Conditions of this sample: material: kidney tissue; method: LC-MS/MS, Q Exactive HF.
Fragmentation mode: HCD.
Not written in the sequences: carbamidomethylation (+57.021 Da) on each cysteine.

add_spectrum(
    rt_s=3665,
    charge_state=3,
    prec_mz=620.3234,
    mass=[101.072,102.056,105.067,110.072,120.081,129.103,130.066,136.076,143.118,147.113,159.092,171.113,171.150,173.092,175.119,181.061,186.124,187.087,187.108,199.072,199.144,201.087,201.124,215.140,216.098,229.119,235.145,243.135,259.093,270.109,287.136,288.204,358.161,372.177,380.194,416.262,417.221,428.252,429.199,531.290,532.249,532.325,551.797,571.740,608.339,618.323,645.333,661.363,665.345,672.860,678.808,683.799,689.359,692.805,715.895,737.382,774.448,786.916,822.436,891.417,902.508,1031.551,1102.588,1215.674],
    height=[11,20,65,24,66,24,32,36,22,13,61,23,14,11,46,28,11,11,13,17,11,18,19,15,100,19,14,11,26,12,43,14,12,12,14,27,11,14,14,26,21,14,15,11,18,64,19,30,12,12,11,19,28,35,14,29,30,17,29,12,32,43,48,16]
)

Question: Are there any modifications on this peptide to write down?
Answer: No, nothing to report.

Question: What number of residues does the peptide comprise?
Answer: Length: 16 residues.

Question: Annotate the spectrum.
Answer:
y1 175.119
y4 532.325
y5 661.363
y6 774.448
y7 902.508
y8 1031.551
y9 1102.588
y9++ 551.797
y10 1215.674
y10++ 608.339
y11++ 672.860
y12++ 737.382
y13++ 786.916
y14++ 822.436
b2 216.098
b3 287.136
b2-NH3 199.072
b3-NH3 270.109
VEE internal 358.161
EEL internal 372.177
AVEE internal 429.199
imm(Q) 101.072
imm(E) 102.056

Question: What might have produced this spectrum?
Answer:
  SQAVEELAEQLEQTKR (prob. 99%)